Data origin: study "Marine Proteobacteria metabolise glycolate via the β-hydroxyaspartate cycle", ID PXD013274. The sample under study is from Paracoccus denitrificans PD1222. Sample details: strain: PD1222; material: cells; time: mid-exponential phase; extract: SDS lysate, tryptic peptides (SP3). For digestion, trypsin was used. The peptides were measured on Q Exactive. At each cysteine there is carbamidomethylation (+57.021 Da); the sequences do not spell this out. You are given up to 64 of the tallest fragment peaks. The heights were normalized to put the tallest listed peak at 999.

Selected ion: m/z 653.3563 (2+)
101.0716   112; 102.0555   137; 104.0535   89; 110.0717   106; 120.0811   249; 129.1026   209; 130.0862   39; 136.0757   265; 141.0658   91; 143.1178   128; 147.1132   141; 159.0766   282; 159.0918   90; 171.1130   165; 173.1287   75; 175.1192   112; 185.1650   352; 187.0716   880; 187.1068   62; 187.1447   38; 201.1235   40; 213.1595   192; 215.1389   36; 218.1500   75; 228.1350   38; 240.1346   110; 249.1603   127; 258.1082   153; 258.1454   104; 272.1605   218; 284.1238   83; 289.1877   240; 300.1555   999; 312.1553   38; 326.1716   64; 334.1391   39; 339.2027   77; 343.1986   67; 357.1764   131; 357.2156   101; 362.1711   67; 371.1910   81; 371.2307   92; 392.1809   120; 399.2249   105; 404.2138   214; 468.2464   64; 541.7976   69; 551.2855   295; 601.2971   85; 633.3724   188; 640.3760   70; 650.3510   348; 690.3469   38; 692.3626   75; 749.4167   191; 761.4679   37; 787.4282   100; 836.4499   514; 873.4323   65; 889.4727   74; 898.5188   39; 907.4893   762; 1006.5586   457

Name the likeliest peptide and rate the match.
GEIVASVVFDAAK - 0.99

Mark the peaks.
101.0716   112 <unknown>; 102.0555   137 <imm E>; 104.0535   89 <unknown>; 110.0717   106 <unknown>; 120.0811   249 <imm F>; 129.1026   209 <y1-H2O>; 130.0862   39 <y1-NH3>; 136.0757   265 <unknown>; 141.0658   91 <unknown>; 143.1178   128 <VA-CO internal>; 147.1132   141 <y1>; 159.0766   282 <a2>; 159.0918   90 <unknown>; 171.1130   165 <VA internal>; 173.1287   75 <unknown>; 175.1192   112 <unknown>; 185.1650   352 <IV-CO internal>; 187.0716   880 <b2>; 187.1068   62 <SV internal>; 187.1447   38 <unknown>; 201.1235   40 <y2-NH3>; 213.1595   192 <IV internal>; 215.1389   36 <unknown>; 218.1500   75 <y2>; 228.1350   38 <unknown>; 240.1346   110 <VAS-H2O internal>; 249.1603   127 <unknown>; 258.1082   153 <DAA internal>; 258.1454   104 <VAS internal>; 272.1605   218 <a3>; 284.1238   83 <unknown>; 289.1877   240 <y3>; 300.1555   999 <b3>; 312.1553   38 <unknown>; 326.1716   64 <unknown>; 334.1391   39 <FDA internal>; 339.2027   77 <unknown>; 343.1986   67 <unknown>; 357.1764   131 <unknown>; 357.2156   101 <VASV internal>; 362.1711   67 <VFD internal>; 371.1910   81 <unknown>; 371.2307   92 <a4>; 392.1809   120 <unknown>; 399.2249   105 <b4>; 404.2138   214 <y4>; 468.2464   64 <unknown>; 541.7976   69 <unknown>; 551.2855   295 <y5>; 601.2971   85 <unknown>; 633.3724   188 <unknown>; 640.3760   70 <unknown>; 650.3510   348 <y6>; 690.3469   38 <unknown>; 692.3626   75 <unknown>; 749.4167   191 <y7>; 761.4679   37 <unknown>; 787.4282   100 <unknown>; 836.4499   514 <y8>; 873.4323   65 <unknown>; 889.4727   74 <y9-H2O>; 898.5188   39 <unknown>; 907.4893   762 <y9>; 1006.5586   457 <y10>

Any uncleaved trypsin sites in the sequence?
There are none.

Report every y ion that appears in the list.
y1, y2, y3, y4, y5, y6, y7, y8, y9 and y10.

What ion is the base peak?
The m/z 300.1555 peak is b3, meaning the first 3 residues (GEI), charge 1+.